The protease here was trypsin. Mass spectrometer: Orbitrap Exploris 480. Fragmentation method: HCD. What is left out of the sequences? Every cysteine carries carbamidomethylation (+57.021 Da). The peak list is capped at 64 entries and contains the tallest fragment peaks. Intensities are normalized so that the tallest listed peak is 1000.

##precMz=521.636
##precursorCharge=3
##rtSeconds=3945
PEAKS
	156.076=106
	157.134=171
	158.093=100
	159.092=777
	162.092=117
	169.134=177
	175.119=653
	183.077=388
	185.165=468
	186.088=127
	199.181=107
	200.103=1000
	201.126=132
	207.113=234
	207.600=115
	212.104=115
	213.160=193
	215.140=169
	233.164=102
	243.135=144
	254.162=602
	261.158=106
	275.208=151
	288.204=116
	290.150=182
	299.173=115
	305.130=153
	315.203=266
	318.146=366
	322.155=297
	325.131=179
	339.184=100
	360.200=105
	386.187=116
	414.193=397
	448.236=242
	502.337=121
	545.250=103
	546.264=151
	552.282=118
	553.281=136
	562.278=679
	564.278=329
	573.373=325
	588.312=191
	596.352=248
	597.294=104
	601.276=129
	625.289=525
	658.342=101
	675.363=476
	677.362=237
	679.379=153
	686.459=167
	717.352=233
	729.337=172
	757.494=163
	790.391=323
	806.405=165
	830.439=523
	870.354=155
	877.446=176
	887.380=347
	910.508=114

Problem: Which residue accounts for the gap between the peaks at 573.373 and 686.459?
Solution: Subtraction gives 113.086, which matches the residue mass of leucine or isoleucine (L/I) (113.084).

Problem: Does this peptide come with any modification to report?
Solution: Modifications to report: none.

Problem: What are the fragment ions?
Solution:
- y2, 275.208
- y4, 502.337
- y5, 573.373
- y6, 686.459
- y7, 757.494
- b5, 564.278
- b6, 677.362
- b6++, 339.184
- b7, 806.405
- b8, 877.446
- b11++, 588.312
- b5-H2O, 546.264
- a2, 169.134

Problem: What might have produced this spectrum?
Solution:
1. PVHTELEALANLKK [firm]